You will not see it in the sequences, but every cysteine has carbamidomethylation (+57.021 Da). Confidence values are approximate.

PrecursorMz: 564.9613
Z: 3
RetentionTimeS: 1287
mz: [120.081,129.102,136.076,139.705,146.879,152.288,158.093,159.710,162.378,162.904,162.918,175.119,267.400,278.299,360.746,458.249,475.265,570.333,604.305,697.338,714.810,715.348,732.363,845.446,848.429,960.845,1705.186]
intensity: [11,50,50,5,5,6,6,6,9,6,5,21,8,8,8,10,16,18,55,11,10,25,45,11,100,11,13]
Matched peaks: 136.08 -> imm. Y | 158.09 -> y1-NH3 | 175.12 -> y1 | 475.27 -> y4 | 570.33 -> b5 | 604.31 -> y5 | 732.36 -> y6 | 845.45 -> y7 | 848.43 -> b7
Top candidate: LRAQTYDLQESNVR (fairly high, 90%)
Calculated mass: 1691.8591 Da; Precursor mass error: +1.8 ppm; Backbone bonds with an ion: 6 of 13; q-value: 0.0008; Neutral mass: 1691.862 Da

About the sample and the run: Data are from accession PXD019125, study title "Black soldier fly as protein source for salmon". The sample is from Salmo salar. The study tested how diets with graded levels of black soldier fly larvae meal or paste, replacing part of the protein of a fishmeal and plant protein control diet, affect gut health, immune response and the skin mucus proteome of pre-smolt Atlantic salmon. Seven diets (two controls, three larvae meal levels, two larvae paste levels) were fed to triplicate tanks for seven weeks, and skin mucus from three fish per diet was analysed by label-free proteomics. Skin mucus soluble protein (20 µg in PBS, pH 8 with ammonium bicarbonate) digested with trypsin overnight; nanoLC (Ultimate 3000) coupled to Q Exactive LC-MS/MS; MaxQuant label-free (MaxLFQ) quantification against salmon proteome. The sample: material: skin mucus; time: 7 weeks of feeding. Protease for the digest: trypsin. Spectra from Q Exactive, fragmentation method HCD.